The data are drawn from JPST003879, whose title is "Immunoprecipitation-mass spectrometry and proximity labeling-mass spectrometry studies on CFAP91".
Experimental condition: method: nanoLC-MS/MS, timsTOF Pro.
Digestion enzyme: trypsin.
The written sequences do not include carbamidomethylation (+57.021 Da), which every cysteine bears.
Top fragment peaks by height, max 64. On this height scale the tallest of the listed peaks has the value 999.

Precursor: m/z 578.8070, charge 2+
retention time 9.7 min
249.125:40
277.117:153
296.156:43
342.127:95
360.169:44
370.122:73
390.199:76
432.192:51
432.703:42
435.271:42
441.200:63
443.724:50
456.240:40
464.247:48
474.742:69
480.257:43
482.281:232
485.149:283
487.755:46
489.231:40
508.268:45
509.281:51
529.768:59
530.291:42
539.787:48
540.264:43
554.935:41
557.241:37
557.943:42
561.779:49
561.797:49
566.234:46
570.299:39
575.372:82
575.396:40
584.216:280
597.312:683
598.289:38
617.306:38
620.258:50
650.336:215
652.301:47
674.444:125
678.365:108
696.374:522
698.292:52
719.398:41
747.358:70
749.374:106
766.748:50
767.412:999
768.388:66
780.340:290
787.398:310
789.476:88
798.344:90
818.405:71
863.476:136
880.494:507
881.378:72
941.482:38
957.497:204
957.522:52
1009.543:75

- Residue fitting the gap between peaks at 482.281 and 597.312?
  It works out to 115.031, which fits aspartate (D) (residue mass 115.027).

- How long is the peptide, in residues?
  10 amino acid residues.

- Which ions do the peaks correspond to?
  249.125 = a2, 277.117 = b2, 390.199 = b3, 482.281 = y4, 570.299 = p-NH3²⁺, 597.312 = y5, 678.365 = y6-H2O, 696.374 = y6, 767.412 = y7, 863.476 = y8-NH3, 880.494 = y8, 1009.543 = y9

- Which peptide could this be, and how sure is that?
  {"FELAVDAVHR": "99%"}

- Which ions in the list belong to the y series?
  y4, y5, y6, y7, y8 and y9.

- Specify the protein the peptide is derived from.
  Ataxin-2-like protein (Atxn2l, Q7TQH0), residues 154 to 163.

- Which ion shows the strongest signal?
  The ion y7 accounts for m/z 767.412: the last 7 residues (AVDAVHR), charge 1+.